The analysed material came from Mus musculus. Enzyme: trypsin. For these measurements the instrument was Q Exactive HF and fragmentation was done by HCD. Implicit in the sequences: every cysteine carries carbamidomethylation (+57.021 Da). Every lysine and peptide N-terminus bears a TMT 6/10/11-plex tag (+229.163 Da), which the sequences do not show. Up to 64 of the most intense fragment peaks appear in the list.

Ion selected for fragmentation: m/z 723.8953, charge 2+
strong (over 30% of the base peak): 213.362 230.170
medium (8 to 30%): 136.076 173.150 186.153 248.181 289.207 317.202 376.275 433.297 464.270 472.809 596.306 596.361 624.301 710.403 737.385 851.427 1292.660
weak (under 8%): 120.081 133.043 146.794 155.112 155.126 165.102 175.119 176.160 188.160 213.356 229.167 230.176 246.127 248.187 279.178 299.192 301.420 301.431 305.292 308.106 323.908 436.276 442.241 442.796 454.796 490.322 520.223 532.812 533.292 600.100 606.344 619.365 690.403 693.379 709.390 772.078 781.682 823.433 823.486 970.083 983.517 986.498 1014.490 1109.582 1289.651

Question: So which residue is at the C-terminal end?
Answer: Lysine, written K.

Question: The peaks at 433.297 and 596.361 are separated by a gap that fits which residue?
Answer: The interval measures 163.064 and matches tyrosine (Y), residue mass 163.063.

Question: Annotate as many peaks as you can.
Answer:
m/z 376.275: y1
m/z 433.297: y2
m/z 596.361: y3
m/z 710.403: y4
m/z 823.486: y5
m/z 983.517: y6
m/z 317.202: b1
m/z 464.270: b2
m/z 624.301: b3
m/z 737.385: b4
m/z 851.427: b5
m/z 1014.490: b6
m/z 693.379: y4-NH3
m/z 289.207: a1
m/z 436.276: a2
m/z 596.306: a3
m/z 709.390: a4
m/z 823.433: a5
m/z 986.498: a6
m/z 308.106: internal-FC
m/z 120.081: immonium F
m/z 133.043: immonium C(cam)
m/z 136.076: immonium Y
m/z 230.170: cleaved tag

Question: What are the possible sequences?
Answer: SFCLNYGK - 0.99

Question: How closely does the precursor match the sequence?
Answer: The mass error is +1.2 ppm, as the calculated m/z is 723.8944.